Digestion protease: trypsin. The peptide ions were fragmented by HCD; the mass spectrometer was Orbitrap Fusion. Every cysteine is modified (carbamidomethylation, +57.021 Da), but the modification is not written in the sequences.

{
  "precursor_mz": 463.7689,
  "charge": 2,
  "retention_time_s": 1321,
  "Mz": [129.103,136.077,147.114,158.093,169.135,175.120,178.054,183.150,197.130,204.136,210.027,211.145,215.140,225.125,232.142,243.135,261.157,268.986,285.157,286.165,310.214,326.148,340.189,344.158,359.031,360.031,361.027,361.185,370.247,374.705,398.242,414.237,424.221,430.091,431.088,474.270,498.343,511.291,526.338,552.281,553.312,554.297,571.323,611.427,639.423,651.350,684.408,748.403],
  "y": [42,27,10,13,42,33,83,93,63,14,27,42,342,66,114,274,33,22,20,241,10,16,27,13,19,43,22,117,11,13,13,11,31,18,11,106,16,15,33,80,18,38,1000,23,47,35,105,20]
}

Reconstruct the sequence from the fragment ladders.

The precursor, m/z 463.7689 with charge state 2+, has neutral mass 925.523 Da.

y ladder as read from the C-terminus, with water plus a proton (19.018) as the base:
y1 175.120: +156.102 = R
y2 232.142: +57.022 = G
y3 361.185: +129.043 = E
y4 474.270: +113.085 = L/I
y5 571.323: +97.053 = P
y6 684.408: +113.085 = L/I
MH+ minus the last y ion: 242.12 = tentatively E + L/I, or K + N, order unknown

Combined: [242.12]LPLEGR. These steps give only the mass of each gap. L stands for leucine or isoleucine, which have the same mass.

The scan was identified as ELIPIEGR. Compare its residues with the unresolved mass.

EL weighs 242.127, for the gap of 242.12.
Whole peptide: calculated 925.523 Da, measured 925.523.

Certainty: 99%
Identified fragments: 158.093 = y1-NH3, 175.120 = y1, 183.150 = internal IP-CO, 211.145 = internal IP, 215.140 = a2, 225.125 = b2-H2O, 232.142 = y2, 243.135 = b2, 286.165 = y5^2, 340.189 = internal PIE, 344.158 = y3-NH3, 361.185 = y3, 474.270 = y4, 553.312 = y5-H2O, 554.297 = y5-NH3, 571.323 = y5, 684.408 = y6